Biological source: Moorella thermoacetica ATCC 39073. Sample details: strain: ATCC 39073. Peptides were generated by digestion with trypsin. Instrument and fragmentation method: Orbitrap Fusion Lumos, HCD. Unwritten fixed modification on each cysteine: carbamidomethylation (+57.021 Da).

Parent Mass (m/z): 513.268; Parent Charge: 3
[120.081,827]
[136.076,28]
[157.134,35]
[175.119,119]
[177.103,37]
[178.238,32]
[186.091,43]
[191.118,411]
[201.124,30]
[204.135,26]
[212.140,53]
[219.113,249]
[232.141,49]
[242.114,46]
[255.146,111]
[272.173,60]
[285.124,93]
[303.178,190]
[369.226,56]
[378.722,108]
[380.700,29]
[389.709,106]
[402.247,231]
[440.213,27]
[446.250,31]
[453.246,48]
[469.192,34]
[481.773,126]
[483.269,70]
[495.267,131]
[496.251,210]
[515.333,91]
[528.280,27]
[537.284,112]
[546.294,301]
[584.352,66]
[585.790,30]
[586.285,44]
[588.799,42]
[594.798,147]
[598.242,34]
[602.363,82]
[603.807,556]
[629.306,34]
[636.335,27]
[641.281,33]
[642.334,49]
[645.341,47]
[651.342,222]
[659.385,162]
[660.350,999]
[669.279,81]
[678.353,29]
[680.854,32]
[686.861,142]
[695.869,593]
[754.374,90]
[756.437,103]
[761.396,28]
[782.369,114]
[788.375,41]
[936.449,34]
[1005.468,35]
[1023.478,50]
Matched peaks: -
Candidate: not identified
Observed mass: 1536.782 Da